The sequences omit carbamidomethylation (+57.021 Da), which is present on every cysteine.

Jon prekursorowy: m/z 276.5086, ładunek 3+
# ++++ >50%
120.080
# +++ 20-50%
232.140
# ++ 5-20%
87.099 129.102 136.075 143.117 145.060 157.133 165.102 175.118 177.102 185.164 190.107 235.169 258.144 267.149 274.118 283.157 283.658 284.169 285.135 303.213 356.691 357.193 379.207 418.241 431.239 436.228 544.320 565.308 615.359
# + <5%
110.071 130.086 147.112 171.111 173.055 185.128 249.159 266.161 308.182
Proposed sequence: LVAIFHK
Conf.: 90%
Elemental formula: C41H66N10O8 | Theoretical neutral mass: 826.5065 Da | Mass error: -3.1 ppm | Cleavage: one end was not made by the enzyme | Residues whose order the peaks leave open: L1-V2
Identified fragments:
110.071,Imm-H
120.080,Imm-F
129.102,y1-H2O
130.086,y1-NH3
147.112,y1
185.164,a2
266.161,y2-H2O
284.169,y2
308.182,y5 2+
431.239,y3
544.320,y4
615.359,y5

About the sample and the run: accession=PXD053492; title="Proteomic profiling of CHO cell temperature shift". Sample: Cricetulus griseus. The proteins underwent trypsin digestion. Note that the data were acquired on Orbitrap Eclipse with HCD fragmentation.